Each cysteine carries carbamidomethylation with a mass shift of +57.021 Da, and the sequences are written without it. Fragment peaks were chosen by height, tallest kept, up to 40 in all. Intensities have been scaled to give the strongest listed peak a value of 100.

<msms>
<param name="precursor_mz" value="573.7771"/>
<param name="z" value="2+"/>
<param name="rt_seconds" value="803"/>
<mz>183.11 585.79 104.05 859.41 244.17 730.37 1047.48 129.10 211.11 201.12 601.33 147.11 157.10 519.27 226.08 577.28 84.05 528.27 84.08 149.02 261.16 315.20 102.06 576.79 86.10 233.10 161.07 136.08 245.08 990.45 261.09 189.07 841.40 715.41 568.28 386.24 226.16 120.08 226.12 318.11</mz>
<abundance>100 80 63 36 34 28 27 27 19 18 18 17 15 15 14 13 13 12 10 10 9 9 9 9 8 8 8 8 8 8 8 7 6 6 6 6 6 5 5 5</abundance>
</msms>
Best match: VGMEESQAAPK
Posterior probability: 0.99
Calculated mass: 1145.5387 Da
Neutral mass: 1145.540 Da
Stretches of unproven order: S6-Q7
Peaks accounted for:
84.05 immonium E-H2O
84.08 immonium K-NH3
102.06 immonium E
104.05 immonium M
129.10 a2
147.11 y1
157.10 b2
161.07 int. GM-CO
189.07 int. GM
226.16 y2-H2O
233.10 int. ME-CO
244.17 y2
261.09 int. ME
315.20 y3
318.11 int. GME
386.24 y4
601.33 y6
730.37 y7
841.40 y8-H2O
859.41 y8
990.45 y9
1047.48 y10

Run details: Sample source (organism): Homo sapiens. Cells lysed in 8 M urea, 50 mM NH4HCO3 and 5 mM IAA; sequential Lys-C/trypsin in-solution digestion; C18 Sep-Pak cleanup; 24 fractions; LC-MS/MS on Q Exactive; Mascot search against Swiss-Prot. Experimental condition: run type: fraction series; strain: Hep3B; material: cells; health: hepatocellular carcinoma; method: Q Exactive, data-dependent LC-MS/MS; fraction: fraction 16. MS2 fragmentation method: HCD.